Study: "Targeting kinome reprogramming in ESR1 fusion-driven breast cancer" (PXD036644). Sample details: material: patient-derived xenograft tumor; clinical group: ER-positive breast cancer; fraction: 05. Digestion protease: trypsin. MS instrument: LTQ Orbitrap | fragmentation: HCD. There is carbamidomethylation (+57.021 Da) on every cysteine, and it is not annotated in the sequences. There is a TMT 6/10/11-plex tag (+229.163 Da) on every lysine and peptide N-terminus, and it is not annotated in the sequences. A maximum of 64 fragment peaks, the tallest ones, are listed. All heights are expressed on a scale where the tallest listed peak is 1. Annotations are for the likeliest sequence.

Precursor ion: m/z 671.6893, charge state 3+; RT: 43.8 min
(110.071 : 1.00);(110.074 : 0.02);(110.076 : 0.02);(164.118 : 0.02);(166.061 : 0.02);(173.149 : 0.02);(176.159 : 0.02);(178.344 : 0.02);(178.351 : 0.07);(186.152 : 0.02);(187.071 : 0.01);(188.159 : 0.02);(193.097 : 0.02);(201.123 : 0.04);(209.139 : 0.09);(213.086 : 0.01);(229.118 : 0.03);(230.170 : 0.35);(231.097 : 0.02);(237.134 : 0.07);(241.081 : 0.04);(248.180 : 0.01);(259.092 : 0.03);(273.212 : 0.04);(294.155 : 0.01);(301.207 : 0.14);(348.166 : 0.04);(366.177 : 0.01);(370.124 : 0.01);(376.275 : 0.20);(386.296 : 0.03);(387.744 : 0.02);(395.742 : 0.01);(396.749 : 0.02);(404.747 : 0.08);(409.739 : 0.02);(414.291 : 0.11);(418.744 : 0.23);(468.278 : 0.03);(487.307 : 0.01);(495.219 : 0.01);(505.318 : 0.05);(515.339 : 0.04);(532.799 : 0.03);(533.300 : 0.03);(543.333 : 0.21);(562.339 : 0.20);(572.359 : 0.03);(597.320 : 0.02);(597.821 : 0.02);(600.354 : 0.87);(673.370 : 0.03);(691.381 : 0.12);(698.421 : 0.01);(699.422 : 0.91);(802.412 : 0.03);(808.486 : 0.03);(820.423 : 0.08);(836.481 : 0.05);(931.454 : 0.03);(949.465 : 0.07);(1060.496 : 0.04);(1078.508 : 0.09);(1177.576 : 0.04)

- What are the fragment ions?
  376.275: y1 +K | 505.318: y2 +E | 562.339: y3 +G | 691.381: y4 +E | 820.423: y5 +E | 949.465: y6 +E | 1078.508: y7 +E | 1177.576: y8 +V | 301.207: b1 +A | 414.291: b2 +L | 543.333: b3 +E | 600.354: b4 +G | 699.422: b5 +V | 836.481: b6 +H | 418.744: b6++ | 468.278: b7++ +V | 532.799: b8++ +E | 597.320: b9++ +E | 487.307: y2-H2O | 673.370: y4-H2O | 802.412: y5-H2O | 931.454: y6-H2O | 1060.496: y7-H2O | 409.739: b6-H2O++ | 273.212: a1 | 386.296: a2 | 515.339: a3 | 572.359: a4 | 808.486: a6 | 187.071: EG internal | 201.123: VE-CO internal | 209.139: VH-CO internal | 229.118: VE internal | 231.097: EE-CO internal | 237.134: VH internal | 241.081: EE-H2O internal | 259.092: EE internal | 294.155: GVH internal | 348.166: HVE-H2O internal | 366.177: HVE internal | 495.219: HVEE internal | 110.071: H immonium | 230.170: tag ion | 533.300: b8++ isotope | 597.821: b9++ isotope

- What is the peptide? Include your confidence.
  ALEGVHVEEEEGEK (prob. 99%)

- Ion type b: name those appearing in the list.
  b1, b2, b3, b4, b5, b6, b7, b8 and b9.